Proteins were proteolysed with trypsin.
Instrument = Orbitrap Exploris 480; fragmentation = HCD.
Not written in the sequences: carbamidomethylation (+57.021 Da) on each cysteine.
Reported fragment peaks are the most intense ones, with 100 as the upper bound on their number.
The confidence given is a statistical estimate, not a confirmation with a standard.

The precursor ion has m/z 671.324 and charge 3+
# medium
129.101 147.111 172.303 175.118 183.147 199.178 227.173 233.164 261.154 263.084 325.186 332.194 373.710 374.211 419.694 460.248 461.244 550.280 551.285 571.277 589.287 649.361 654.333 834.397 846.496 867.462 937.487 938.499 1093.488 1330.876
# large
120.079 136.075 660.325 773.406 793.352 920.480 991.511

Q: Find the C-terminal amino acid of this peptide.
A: Lysine, written K.

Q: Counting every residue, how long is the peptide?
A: Residue count: 18.

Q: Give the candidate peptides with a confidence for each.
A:
1) LLYECNPMAFLAEQAGGK: firm

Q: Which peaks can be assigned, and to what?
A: Imm-F 120.079, y1-H2O 129.101, Imm-Y 136.075, y1 147.111, a2 199.178, b2 227.173, y3 261.154, y4 332.194, y5 460.248, y6-H2O 571.277, y6 589.287, y7 660.325, y8 773.406, b6 793.352, y9 920.480, y10 991.511

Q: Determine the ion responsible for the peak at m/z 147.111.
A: That's y1 at m/z 147.111, in other words the last residue (K), charge 1+.

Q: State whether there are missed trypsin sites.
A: No missed cleavages.

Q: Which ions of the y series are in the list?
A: y1, y3, y4, y5, y6, y7, y8, y9 and y10.